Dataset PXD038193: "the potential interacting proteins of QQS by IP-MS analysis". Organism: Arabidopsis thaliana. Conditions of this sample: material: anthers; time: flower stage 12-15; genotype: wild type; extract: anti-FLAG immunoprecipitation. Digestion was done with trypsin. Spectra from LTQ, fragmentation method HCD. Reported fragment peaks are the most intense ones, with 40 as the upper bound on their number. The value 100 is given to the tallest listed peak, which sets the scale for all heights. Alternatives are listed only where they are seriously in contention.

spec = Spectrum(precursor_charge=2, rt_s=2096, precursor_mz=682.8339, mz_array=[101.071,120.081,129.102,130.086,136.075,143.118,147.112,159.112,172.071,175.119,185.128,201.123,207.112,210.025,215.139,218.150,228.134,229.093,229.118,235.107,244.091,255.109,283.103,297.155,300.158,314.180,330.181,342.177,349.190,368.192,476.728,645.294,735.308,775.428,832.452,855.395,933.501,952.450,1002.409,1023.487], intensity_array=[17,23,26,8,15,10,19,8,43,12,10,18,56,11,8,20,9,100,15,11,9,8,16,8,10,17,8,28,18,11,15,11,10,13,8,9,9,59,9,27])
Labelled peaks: immonium F (120.081), y1-H2O (129.102), y1-NH3 (130.086), y1 (147.112), b2 (172.071), IA internal (185.128), y2-NH3 (201.123), y2 (218.150), GGI internal (228.134), b3 (229.093), a4 (314.180), b4 (342.177), y9(2+) (476.728), y8 (855.395), y9 (952.450), y10 (1023.487)
Possible peptides:
1) NGGIAPGGFNFDAK | secure
Modifications: none | Elemental formula: C61H89N17O19 | Monoisotopic mass: 1363.6521 Da | Matched intensity: 58% | Backbone bonds with an ion: 7 of 13 | Precursor neutral mass: 1363.653 Da | Order taken from the database: N1-G2, G7-D12